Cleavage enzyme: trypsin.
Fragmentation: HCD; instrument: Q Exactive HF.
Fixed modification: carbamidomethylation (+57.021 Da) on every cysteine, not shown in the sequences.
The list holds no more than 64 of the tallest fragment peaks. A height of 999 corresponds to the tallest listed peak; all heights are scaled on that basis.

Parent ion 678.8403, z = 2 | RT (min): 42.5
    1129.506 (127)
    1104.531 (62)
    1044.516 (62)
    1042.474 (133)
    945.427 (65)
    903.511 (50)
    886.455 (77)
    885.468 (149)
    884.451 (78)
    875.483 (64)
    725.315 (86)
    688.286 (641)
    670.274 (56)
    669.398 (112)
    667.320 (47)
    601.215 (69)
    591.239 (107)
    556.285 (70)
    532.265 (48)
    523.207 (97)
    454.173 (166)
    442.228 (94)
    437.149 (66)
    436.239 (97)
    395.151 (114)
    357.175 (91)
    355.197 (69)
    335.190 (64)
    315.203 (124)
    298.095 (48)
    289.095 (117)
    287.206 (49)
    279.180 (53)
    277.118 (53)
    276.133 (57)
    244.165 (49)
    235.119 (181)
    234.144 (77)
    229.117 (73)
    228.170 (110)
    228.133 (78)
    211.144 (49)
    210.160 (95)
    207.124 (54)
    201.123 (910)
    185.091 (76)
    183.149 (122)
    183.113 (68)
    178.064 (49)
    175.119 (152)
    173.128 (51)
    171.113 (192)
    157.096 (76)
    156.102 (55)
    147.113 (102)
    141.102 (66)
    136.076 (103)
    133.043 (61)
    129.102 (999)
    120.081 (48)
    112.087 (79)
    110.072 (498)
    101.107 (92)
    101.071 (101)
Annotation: 101.071: immonium Q, 101.107: a1, 110.072: immonium H, 120.081: immonium F, 133.043: immonium C(cam), 210.160: b2-H2O, 211.144: b2-NH3, 228.170: b2, 276.133: y2-H2O, 277.118: y2-NH3, 287.206: a3, 315.203: b3, 355.197: internal PSGI, 395.151: internal PHC, 437.149: y3-NH3, 454.173: y3, 523.207: internal PHCQ, 532.265: b10++, 591.239: y4, 669.398: b7, 688.286: y5, 903.511: b9, 945.427: y8, 1042.474: y9, 1129.506: y10
Best candidate: KVSPSGIPHCQF
Probability: 0.99
Molecular formula: C60H93N17O17S | Explained intensity: 39% | Backbone bonds with an ion: 7 of 11 | Observed mass: 1355.666 Da | Residues whose order the peaks leave open: K1-V2, S5-I7, Q11-F12